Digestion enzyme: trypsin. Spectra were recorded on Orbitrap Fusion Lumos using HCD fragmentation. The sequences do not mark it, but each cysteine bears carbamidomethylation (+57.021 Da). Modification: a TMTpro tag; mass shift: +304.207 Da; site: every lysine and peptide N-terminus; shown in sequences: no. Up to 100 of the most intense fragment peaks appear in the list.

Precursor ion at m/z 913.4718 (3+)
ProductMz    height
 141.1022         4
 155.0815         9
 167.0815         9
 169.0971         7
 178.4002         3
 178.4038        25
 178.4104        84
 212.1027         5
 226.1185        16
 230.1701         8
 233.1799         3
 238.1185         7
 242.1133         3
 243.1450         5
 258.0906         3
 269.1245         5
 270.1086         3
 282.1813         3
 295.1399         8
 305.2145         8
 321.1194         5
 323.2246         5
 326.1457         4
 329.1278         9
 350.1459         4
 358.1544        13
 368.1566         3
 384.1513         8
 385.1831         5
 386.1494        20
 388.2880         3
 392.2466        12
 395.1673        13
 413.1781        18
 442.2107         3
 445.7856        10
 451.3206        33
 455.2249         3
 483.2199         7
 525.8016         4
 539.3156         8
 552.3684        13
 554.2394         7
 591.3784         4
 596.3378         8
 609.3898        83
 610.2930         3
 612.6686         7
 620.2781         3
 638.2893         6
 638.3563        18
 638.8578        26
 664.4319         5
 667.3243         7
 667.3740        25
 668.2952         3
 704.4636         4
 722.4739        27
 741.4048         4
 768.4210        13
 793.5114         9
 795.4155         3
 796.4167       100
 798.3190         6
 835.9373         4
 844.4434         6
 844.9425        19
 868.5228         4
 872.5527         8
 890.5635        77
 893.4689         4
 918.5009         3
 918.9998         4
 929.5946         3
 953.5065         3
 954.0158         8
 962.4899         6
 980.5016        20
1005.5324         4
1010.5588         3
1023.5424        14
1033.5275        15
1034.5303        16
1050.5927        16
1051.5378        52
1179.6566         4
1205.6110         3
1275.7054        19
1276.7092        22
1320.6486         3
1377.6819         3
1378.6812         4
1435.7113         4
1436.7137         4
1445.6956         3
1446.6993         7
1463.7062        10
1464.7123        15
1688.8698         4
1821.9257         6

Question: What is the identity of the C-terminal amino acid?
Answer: The residue is lysine (K).

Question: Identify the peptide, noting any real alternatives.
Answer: {"SFGAEPSAPGGGGSPGACPALGTK": 0.99}

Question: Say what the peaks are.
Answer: internal-AP-CO 141.1022; internal-PG 155.0815; internal-AP 169.0971; internal-PGG 212.1027; internal-APG 226.1185; internal-GSP 242.1133; internal-CP 258.0906; internal-PGGG 269.1245; internal-PAL 282.1813; tag ion 305.2145; internal-PGGGG 326.1457; internal-ACP 329.1278; internal-PGAC 386.1494; b(1) 392.2466; internal-PGGGGS 413.1781; internal-CPAL 442.2107; y(6)^2+ 445.7856; y(1) 451.3206; y(7)^2+ 525.8016; b(2) 539.3156; y(2) 552.3684; internal-PGACPA 554.2394; y(3)-H2O 591.3784; b(3) 596.3378; y(3) 609.3898; y(10)^2+ 638.3563; y(10)^2+ iso1 638.8578; b(4) 667.3740; y(4)-H2O 704.4636; y(4) 722.4739; a(5) 768.4210; y(5) 793.5114; b(5) 796.4167; y(16)^2+ 844.4434; y(6)-H2O 872.5527; y(6) 890.5635; b(6) 893.4689; b(7)-H2O 962.4899; b(7) 980.5016; a(8) 1023.5424; b(8)-H2O 1033.5275; b(8)-H2O iso1 1034.5303; y(7) 1050.5927; b(8) 1051.5378; b(10) 1205.6110; y(10) 1275.7054; y(10) iso1 1276.7092; a(14) 1435.7113; a(14) iso1 1436.7137; b(14)-H2O 1445.6956; b(14) 1463.7062; b(14) iso1 1464.7123

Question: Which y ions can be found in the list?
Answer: y1, y2, y3, y4, y5, y6, y7, y10 and y16.